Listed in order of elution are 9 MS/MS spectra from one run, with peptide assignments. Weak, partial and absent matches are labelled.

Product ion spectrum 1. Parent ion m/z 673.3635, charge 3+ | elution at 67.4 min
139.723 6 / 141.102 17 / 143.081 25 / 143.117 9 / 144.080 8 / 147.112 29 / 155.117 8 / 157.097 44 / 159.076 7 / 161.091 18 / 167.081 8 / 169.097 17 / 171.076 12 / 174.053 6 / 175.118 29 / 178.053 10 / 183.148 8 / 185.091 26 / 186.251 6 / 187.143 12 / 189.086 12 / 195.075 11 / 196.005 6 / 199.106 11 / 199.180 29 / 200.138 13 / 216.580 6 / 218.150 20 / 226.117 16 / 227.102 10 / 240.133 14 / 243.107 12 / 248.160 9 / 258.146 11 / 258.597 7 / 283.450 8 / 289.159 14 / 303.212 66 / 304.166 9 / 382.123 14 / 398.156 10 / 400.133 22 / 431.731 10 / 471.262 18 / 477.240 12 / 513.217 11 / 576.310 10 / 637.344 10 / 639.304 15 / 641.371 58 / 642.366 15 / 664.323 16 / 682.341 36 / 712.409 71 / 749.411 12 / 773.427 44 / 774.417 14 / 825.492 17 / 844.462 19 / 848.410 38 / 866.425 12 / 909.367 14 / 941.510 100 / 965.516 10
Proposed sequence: SPPEGTLPSPLPAGGAVADKR via the M+1 peak
Certainty: high, 90%
PTMs: none
Explained intensity: 52%
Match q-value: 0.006
Neutral mass: 2017.069 Da (M+1 peak)
Identified fragments:
y1: 175.118
y2: 303.212
y8: 773.427
y9: 844.462
y10: 941.510
y10^2: 471.262
y20^2: 965.516
b2: 185.091
b7: 682.341
b9: 866.425
y6-H2O: 641.371
y6-NH3: 642.366
b2-H2O: 167.081
b7-H2O: 664.323
b9-H2O: 848.410
a2: 157.097
internal-PA-CO: 141.102
internal-GT: 159.076
internal-PA: 169.097
internal-PE-CO: 199.106
internal-PAG: 226.117
internal-PE: 227.102

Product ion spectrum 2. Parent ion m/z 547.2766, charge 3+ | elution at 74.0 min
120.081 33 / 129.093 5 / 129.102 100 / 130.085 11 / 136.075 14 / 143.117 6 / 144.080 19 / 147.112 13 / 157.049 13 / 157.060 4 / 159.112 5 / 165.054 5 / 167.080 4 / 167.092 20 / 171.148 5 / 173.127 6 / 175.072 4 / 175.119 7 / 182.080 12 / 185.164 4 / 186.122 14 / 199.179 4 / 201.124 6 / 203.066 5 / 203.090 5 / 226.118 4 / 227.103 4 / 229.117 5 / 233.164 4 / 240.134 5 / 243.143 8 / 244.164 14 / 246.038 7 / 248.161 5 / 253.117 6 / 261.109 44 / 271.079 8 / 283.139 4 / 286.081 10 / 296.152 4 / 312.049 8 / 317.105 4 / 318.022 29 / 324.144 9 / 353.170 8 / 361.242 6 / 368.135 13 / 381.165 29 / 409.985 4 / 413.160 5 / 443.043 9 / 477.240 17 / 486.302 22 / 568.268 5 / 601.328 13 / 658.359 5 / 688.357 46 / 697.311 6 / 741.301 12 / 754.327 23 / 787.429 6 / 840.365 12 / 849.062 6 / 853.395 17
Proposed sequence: [Carbamidomethyl]-HWPFEVVSDGGKPK
Certainty: low, 60%
Close rivals: H[Carbamidomethyl]WPFEVVSDGGKPK, very low, 5%
Neutral mass: 1638.808 Da
Identified fragments (top candidate):
y1: 147.112
y2: 244.164
y5: 486.302
y6: 601.328
y7: 688.357
y8: 787.429
b2: 381.165
b5: 754.327
b6: 853.395
y1-H2O: 129.102
y1-NH3: 130.085
b2-H2O^2: 182.080
a1: 167.092
a2: 353.170
internal-GGK: 243.143
internal-SDGG: 317.105
imm F: 120.081

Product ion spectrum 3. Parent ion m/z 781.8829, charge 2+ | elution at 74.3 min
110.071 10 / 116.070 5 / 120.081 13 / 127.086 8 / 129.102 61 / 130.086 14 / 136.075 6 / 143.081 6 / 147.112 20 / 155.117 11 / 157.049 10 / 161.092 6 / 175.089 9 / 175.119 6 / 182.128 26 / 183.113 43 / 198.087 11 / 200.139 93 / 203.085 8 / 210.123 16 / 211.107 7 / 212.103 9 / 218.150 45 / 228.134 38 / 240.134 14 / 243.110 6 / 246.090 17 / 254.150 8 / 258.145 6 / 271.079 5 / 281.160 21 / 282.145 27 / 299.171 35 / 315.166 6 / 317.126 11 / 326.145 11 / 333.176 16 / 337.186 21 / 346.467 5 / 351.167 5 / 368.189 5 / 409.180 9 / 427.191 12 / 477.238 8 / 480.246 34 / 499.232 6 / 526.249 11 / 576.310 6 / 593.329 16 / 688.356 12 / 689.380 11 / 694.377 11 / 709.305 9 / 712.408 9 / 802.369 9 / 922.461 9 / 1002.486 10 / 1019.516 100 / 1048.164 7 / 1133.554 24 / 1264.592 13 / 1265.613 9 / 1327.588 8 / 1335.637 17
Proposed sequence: QVAMNPNNTIFDAK
Certainty: very high, 99%
PTMs: none
Explained intensity: 70%
Neutral mass: 1561.751 Da
Identified fragments:
y1: 147.112
y2: 218.150
y3: 333.176
y4: 480.246
y5: 593.329
y6: 694.377
y8: 922.461
y9: 1019.516
y10: 1133.554
y11: 1264.592
y12: 1335.637
b2: 228.134
b3: 299.171
y1-H2O: 129.102
y1-NH3: 130.086
y3-H2O: 315.166
y5-NH3: 576.310
y9-NH3: 1002.486
b2-H2O: 210.123
b2-NH3: 211.107
b3-H2O: 281.160
b3-NH3: 282.145
b5-H2O: 526.249
b12-H2O: 1327.588
a2: 200.139
internal-AM-CO: 175.089
internal-AM: 203.085
internal-NP: 212.103
internal-MN: 246.090
internal-AMN: 317.126
internal-NPN: 326.145
internal-PNNT: 427.191
imm F: 120.081

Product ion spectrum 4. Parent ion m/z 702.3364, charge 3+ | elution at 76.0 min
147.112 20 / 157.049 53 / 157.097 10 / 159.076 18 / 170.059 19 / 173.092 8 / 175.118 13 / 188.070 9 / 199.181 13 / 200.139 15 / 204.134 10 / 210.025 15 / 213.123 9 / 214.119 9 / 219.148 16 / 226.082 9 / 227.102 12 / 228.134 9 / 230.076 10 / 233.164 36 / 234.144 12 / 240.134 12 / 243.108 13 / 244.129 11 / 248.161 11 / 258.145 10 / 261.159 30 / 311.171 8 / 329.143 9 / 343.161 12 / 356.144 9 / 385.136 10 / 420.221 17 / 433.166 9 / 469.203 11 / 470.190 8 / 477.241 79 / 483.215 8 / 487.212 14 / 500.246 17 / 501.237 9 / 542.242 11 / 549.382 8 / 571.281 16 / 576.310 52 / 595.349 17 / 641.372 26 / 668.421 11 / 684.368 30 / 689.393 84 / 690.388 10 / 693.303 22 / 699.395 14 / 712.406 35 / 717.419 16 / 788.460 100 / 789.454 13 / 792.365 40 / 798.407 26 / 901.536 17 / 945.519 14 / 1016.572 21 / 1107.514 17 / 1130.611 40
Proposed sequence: DRVEALNQ[Deamidated]ADSIVNDTESK
Certainty: low, 60%
Close rivals: DRVEALNQADSIVNDTESK via the M+1 peak, very low, 20%
Neutral mass: 2103.987 Da
Identified fragments (top candidate):
y1: 147.112
y2: 234.144
y6: 693.303
y7: 792.365
y10: 1107.514
b4: 500.246
b5: 571.281
b6: 684.368
b7: 798.407
y3-H2O^2: 173.092
b4-NH3: 483.215

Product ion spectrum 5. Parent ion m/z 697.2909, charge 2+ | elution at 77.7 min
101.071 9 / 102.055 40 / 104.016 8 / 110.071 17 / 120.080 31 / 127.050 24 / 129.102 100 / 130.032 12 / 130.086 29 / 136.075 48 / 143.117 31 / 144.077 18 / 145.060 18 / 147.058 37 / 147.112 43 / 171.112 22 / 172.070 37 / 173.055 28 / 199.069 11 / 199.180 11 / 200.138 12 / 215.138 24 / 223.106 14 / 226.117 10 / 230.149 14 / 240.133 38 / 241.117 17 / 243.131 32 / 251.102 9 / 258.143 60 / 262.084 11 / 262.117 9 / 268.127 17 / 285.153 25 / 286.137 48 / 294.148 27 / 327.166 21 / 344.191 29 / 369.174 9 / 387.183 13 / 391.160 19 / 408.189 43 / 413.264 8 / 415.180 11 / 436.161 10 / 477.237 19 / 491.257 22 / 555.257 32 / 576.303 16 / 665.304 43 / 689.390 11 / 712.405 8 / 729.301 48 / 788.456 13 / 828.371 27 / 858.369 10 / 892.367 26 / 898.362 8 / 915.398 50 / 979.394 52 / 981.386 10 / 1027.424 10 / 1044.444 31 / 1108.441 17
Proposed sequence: N[Deamidated]GLESYC[Propionamide]FNM[Oxidation]K
Certainty: high, 95%
PTMs: deamidation on N1, propionamide on C7 and oxidation on M10
Explained intensity: 63%
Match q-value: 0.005
Neutral mass: 1392.567 Da
Identified fragments:
y1: 147.112
y2: 294.148
y3: 408.189
y4: 555.257
y5: 729.301
y6: 892.367
y7: 979.394
y8: 1108.441
b2: 173.055
b3: 286.137
b4: 415.180
y1-H2O: 129.102
y1-NH3: 130.086
y2-CH4SO: 230.149
y3-CH4SO: 344.191
y3-NH3: 391.160
y4-CH4SO: 491.257
y5-CH4SO: 665.304
y6-CH4SO: 828.371
y7-CH4SO: 915.398
y8-CH4SO: 1044.444
b3-H2O: 268.127
a2: 145.060
a3: 258.143
a4: 387.183
internal-C[Propionamide]FN: 436.161
imm E: 102.055
imm F: 120.080
imm Y: 136.075

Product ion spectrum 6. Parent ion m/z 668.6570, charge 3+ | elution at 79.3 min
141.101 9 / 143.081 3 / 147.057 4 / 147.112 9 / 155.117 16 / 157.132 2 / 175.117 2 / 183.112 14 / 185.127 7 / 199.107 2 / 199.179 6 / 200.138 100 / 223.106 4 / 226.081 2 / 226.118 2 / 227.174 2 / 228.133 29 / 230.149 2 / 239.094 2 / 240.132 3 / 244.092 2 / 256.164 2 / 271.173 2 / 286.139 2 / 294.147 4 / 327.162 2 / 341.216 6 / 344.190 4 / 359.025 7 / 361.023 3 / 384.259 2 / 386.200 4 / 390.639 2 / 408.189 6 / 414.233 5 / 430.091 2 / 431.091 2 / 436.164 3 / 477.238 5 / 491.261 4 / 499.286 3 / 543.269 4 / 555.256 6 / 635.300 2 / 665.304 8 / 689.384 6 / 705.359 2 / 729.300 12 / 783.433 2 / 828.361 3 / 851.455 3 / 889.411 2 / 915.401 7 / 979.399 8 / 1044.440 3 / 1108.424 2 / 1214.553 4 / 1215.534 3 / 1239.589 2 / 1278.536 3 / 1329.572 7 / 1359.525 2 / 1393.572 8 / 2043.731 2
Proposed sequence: NIIAAKN[Deamidated]GLESYC[Propionamide]FNM[Oxidation]K
Certainty: high, 90%
PTMs: deamidation on N7, propionamide on C13 and oxidation on M16
Explained intensity: 69%
Neutral mass: 2002.949 Da
Identified fragments:
y1: 147.112
y2: 294.147
y3: 408.189
y4: 555.256
y5: 729.300
y7: 979.399
y8: 1108.424
y10: 1278.536
y11: 1393.572
b2: 228.133
b3: 341.216
b8: 783.433
y2-CH4SO: 230.149
y3-CH4SO: 344.190
y4-CH4SO: 491.261
y5-CH4SO: 665.304
y6-CH4SO: 828.361
y7-CH4SO: 915.401
y8-CH4SO: 1044.440
y11-CH4SO: 1329.572
a2: 200.138
internal-AA: 143.081
internal-IA-CO: 157.132
internal-IA: 185.127
internal-II-CO: 199.179
internal-II: 227.174
internal-IAA: 256.164
internal-AAK: 271.173
internal-N[Deamidated]GL: 286.139
internal-IAAK: 384.259
internal-AAKN[Deamidated]: 386.200
internal-KN[Deamidated]GL: 414.233
internal-C[Propionamide]FN: 436.164

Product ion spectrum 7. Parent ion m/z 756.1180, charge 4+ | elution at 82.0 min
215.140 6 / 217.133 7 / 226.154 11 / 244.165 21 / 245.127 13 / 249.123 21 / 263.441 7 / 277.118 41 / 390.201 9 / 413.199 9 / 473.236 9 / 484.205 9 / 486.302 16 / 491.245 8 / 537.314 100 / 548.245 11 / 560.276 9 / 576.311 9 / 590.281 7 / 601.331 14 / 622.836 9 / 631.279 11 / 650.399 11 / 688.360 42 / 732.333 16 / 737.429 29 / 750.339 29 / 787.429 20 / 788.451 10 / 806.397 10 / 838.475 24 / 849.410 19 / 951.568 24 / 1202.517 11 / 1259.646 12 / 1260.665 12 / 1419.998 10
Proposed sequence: RFEDTTVQADM[Oxidation]KHWPFEVVSDGGKPK via the M+1 peak
Certainty: moderate, 75%
Close rivals: RFEDTTVQ[Deamidated]ADM[Oxidation]KHWPFEVVSDGGKPK, very low, 10%
Neutral mass: 3020.443 Da (M+1 peak)
Identified fragments (top candidate):
y2: 244.165
y5: 486.302
y6: 601.331
y7: 688.360
y8: 787.429
b4: 548.245
b6: 750.339
b7: 849.410
y2-H2O: 226.154
b5-H2O: 631.279
b6-H2O: 732.333
internal-M[Oxidation]KH: 413.199
internal-PFEV: 473.236

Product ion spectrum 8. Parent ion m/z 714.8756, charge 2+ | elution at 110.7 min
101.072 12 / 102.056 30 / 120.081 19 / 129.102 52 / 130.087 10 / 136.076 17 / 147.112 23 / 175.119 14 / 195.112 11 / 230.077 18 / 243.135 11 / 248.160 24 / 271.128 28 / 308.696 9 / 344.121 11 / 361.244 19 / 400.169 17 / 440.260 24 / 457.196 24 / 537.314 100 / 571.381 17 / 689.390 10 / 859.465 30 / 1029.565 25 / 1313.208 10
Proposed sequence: [Formyl]-ELEGIC[Propionamide]NPIITK
Certainty: high, 90%
PTMs: formylation on the N-terminus and propionamide on C6
Explained intensity: 55%
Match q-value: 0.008
Neutral mass: 1427.737 Da
Identified fragments:
y1: 147.112
y2: 248.160
y3: 361.244
y5: 571.381
y7: 859.465
y9: 1029.565
b2: 271.128
b3: 400.169
b4: 457.196
y1-H2O: 129.102
y1-NH3: 130.087
a2: 243.135
imm E: 102.056

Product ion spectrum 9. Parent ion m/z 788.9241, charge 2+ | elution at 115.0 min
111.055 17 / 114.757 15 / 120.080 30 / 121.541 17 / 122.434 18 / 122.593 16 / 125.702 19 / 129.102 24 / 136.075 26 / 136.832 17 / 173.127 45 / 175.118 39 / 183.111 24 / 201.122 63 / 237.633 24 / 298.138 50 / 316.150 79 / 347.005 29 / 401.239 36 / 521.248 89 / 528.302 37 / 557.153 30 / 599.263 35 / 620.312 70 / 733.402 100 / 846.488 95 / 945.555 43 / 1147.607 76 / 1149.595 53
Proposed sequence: LSDISDVLLVGGMTR via the M+1 peak
Certainty: very high, 99%
PTMs: none
Explained intensity: 64%
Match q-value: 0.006
Neutral mass: 1575.834 Da (M+1 peak)
Identified fragments:
y1: 175.118
y5: 521.248
y6: 620.312
y7: 733.402
y8: 846.488
y9: 945.555
y11: 1147.607
b2: 201.122
b3: 316.150
b2-H2O: 183.111
b3-H2O: 298.138
a2: 173.127

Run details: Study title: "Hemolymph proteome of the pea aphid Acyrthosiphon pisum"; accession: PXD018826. Material from Acyrthosiphon pisum was analysed. The sample: strain: LL01; material: hemolymph; extract: hemolymph supernatant, 2D gel spot, trypsin digest; fraction: 2D gel spot 7. The peptides result from digestion with trypsin. The data come from Q Exactive.